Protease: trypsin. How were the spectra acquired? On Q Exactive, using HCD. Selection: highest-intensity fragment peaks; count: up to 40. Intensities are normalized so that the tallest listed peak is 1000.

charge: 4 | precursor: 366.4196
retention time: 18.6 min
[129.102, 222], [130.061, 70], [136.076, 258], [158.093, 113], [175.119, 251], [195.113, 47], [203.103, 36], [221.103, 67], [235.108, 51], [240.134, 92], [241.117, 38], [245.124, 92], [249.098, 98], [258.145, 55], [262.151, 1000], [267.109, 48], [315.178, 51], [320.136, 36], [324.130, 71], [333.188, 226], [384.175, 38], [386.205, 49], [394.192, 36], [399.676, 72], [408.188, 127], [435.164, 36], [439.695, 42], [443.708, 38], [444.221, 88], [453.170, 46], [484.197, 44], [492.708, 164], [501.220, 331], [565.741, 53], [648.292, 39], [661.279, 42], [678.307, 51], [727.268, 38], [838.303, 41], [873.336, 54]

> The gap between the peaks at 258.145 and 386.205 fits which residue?
The match is glutamine (Q): gap 128.060, residue mass 128.059.

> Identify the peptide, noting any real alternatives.
KEQYEHADEASR
Confidence in the match: very strong

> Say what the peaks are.
262.151 y2
501.220 b8 2+
136.076 Y immonium
175.119 y1
333.188 y3
492.708 b8-NH3 2+
408.188 b6 2+
158.093 y1-NH3
249.098 internal EH-H2O
245.124 y2-NH3
240.134 b2-H2O
444.221 y4-H2O
399.676 b6-NH3 2+
324.130 internal HAD
258.145 b2
565.741 b9 2+
315.178 y3-H2O
678.307 b5
386.205 b3
267.109 internal EH
453.170 internal EHAD
661.279 b5-NH3
648.292 y6
241.117 b2-NH3
384.175 y7-H2O 2+
443.708 b7 2+

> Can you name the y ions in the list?
y1, y2, y3 and y6.

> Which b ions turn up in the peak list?
b2, b3, b5, b6, b7, b8 and b9.